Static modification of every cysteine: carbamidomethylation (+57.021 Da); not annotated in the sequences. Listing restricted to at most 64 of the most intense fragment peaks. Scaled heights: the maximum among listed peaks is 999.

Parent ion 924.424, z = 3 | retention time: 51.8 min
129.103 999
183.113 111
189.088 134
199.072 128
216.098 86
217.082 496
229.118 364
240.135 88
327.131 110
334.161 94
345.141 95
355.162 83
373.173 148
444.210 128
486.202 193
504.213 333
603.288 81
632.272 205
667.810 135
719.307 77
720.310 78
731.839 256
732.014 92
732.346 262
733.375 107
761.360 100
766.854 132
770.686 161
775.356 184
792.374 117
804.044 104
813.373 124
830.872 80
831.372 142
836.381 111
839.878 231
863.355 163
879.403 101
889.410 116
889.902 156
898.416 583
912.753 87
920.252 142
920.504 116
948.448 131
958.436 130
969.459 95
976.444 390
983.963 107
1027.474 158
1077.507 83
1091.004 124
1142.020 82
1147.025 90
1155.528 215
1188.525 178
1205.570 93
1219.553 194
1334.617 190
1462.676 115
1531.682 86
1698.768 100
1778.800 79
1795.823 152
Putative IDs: {"DEKMQSSGIPN[Deamidated]GGHIRQESQEQSEV": "98%"}
Modifications: deamidation on N11; Elemental formula: C111H179N35O46S; Backbone bonds with an ion: 13 of 24; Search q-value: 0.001; Neutral mass: 2770.250 Da; Residues whose order the peaks leave open: D1-K3, S7-G8, G12-H14, R16-Q20, S23-V25
Interpreted peaks: 216.098: QS internal | 217.082: a2 | 229.118: y2-H2O | 327.131: PN[Deamidated]GG internal | 334.161: y3 | 345.141: QES internal | 355.162: b3-H2O | 373.173: b3 | 444.210: y4-H2O | 486.202: b4-H2O | 504.213: b4 | 632.272: b5 | 719.307: b6 | 720.310: b14^2 | 792.374: y14^2 | 863.355: b8 | 889.410: y16-H2O^2 | 889.902: y16-NH3^2 | 898.416: y16^2 | 948.448: a9 | 958.436: b9-H2O | 976.444: b9 | 1091.004: b20^2 | 1147.025: b21-NH3^2 | 1155.528: b21^2 | 1188.525: b11 | 1219.553: y10 | 1698.768: y15 | 1778.800: y16-NH3 | 1795.823: y16

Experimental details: The protein sample was treated with Asp-N for digestion. Acquisition details: instrument Orbitrap Exploris 480, fragmentation HCD.